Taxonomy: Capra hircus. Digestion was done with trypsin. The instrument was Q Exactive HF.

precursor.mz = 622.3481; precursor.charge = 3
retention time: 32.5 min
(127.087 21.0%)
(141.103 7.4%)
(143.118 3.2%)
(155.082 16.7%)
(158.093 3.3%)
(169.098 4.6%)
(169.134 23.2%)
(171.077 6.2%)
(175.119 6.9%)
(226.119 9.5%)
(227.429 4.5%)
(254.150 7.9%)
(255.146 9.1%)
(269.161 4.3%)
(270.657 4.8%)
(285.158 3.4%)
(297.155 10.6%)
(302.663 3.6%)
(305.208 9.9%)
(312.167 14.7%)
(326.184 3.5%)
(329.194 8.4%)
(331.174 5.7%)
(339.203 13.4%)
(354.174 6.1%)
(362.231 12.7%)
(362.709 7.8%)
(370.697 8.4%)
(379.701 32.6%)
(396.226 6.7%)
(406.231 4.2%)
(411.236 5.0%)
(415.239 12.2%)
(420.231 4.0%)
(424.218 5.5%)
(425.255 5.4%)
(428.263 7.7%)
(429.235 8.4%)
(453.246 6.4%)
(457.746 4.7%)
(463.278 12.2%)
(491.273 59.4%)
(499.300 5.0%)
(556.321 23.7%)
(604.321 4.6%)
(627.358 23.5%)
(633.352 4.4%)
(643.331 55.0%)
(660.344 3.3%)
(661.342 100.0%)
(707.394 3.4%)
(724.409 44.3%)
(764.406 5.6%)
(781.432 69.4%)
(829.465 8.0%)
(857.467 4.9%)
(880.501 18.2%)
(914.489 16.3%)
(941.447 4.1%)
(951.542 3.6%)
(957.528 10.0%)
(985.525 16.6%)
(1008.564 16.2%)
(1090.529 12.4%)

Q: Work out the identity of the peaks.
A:
m/z 175.12: y1 +R
m/z 329.19: y3 +GP
m/z 428.26: y4 +V
m/z 499.30: y5 +A
m/z 556.32: y6 +G
m/z 627.36: y7 +A
m/z 724.41: y8 +P
m/z 362.71: y8(2+)
m/z 781.43: y9 +G
m/z 880.50: y10 +V
m/z 951.54: y11 +A
m/z 1008.56: y12 +G
m/z 362.23: b1 +[+304.2054]-G
m/z 491.27: b2 +E
m/z 604.32: b3 +P[+15.9949]
m/z 661.34: b4 +G
m/z 857.47: b6 +PV
m/z 914.49: b7 +G
m/z 985.53: b8 +A
m/z 158.09: y1-NH3
m/z 255.15: y2-NH3
m/z 312.17: y3-NH3
m/z 411.24: y4-NH3
m/z 764.41: y9-NH3
m/z 643.33: b4-H2O
m/z 463.28: a2
m/z 633.35: a4
m/z 957.53: a8
m/z 127.09: int(GP-CO)
m/z 141.10: int(PA-CO)
m/z 155.08: int(GP)
m/z 169.10: int(PA)
m/z 171.08: int(P[+15.9949]G)
m/z 226.12: int(GPA)
m/z 254.15: int(GPV)
m/z 285.16: int(GAVG)
m/z 297.16: int(PAGA)
m/z 396.23: int(PAGAV)
m/z 424.22: int(P[+15.9949]GPVG)
m/z 453.25: int(PAGAVG)

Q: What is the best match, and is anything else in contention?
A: [+304.2054]-GEP[+15.9949]GPVGAVGPAGAVGPR [90%]

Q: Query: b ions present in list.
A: b1, b2, b3, b4, b6, b7 and b8.